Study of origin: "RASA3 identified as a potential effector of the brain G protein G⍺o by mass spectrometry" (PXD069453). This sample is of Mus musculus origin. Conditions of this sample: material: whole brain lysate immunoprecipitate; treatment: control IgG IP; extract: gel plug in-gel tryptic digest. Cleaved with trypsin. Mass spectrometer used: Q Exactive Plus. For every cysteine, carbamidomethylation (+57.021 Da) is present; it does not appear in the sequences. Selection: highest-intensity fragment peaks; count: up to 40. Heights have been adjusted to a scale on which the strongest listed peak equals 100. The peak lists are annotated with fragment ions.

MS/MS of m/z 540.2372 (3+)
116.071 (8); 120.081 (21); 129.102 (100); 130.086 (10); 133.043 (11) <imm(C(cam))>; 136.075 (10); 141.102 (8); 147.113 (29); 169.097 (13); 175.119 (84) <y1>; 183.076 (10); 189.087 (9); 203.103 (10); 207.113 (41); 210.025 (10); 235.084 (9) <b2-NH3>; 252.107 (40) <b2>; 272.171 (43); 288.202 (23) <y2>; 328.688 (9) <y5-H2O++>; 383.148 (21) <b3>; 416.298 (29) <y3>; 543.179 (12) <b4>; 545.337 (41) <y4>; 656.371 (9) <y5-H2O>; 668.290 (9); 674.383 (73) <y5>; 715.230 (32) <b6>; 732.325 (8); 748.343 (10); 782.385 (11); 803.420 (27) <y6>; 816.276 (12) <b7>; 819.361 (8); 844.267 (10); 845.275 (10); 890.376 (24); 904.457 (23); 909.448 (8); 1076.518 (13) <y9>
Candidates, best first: {"HNMCGDTEEEKIR": 0.99}
Chemical formula: C63H103N21O25S2; Theoretical neutral mass: 1617.6875 Da; Share of listed intensity explained: 50%; Backbone bonds with an ion: 10 of 12; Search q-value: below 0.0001; Measured neutral mass: 1617.690 Da